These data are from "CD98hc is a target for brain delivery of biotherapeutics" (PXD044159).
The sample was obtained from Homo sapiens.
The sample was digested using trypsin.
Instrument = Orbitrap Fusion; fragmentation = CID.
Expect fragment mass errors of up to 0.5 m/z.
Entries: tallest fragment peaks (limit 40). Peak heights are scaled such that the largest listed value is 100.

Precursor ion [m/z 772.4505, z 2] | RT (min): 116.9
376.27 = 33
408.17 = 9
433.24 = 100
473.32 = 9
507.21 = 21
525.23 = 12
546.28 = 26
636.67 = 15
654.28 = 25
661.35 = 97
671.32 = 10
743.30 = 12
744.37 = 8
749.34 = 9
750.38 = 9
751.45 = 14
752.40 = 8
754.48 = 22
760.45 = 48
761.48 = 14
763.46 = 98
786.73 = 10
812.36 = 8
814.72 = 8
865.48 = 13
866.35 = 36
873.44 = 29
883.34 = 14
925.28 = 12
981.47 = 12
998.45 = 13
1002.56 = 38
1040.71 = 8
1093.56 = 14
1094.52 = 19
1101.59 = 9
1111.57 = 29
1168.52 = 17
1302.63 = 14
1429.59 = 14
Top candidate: QLGGSVELVDIGK[TMT6plex] (99%)
Mods: a TMT 6/10/11-plex tag on K13
Elemental formula: C65[13C]4H119N16[15N]O22
Monoisotopic mass: 1542.8820 Da
Intensity explained: 80%
Bond coverage: 9 of 12
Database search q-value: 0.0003
Protein's organism: Homo sapiens
What each peak is: 376.27 [y1 +K[TMT6plex]], 433.24 [y2 +G], 546.28 [y3 +I], 661.35 [y4 +D], 760.45 [y5 +V], 873.44 [y6 +L], 1002.56 [y7 +E], 1101.59 [y8 +V], 1302.63 [y11 +GGS], 671.32 [b7], 883.34 [b9 +LV], 998.45 [b10 +D], 1111.57 [b11 +I], 1168.52 [b12 +G], 743.30 [y5-NH3], 525.23 [b6-NH3], 654.28 [b7-NH3], 865.48 [b9-H2O], 866.35 [b9-NH3], 981.47 [b10-NH3], 1093.56 [b11-H2O], 1094.52 [b11-NH3], 763.46 [precursor-H2O^2], 761.48 [y5+i]